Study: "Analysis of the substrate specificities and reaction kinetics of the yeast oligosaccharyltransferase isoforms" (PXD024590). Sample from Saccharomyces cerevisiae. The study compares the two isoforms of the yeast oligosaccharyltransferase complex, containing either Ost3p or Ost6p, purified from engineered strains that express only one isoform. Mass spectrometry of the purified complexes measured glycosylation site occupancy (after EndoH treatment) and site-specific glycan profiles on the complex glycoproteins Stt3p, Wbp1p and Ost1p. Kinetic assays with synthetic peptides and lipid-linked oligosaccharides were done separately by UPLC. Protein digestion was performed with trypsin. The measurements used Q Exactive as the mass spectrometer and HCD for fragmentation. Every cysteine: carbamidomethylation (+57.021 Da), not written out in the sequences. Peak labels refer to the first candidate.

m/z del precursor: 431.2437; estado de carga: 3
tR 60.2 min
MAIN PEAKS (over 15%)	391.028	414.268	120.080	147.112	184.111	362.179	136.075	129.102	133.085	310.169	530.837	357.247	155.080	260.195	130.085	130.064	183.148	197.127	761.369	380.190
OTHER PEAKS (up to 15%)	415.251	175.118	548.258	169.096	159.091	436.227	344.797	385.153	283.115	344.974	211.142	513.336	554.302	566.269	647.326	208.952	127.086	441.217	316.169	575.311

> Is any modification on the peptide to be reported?
None to report.

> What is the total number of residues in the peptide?
Length: 11 residues.

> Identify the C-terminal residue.
Lysine, i.e. K.

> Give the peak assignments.
147.112 -> y1 | 260.195 -> y2 | 357.247 -> y3 | 414.268 -> y4 | 513.336 -> y5 | 380.190 -> b3 | 566.269 -> b4 | 129.102 -> y1-18 | 130.085 -> y1-17 | 362.179 -> b3-18 | 548.258 -> b4-18 | 647.326 -> b5-18 | 761.369 -> b6-18 | 159.091 -> W immonium

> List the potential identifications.
ELHWVNVGPLK [confident, 99%]

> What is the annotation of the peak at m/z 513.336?
Peak m/z 513.336 -> y5: the last 5 residues (VGPLK), charge 1+.

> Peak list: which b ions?
b3 and b4.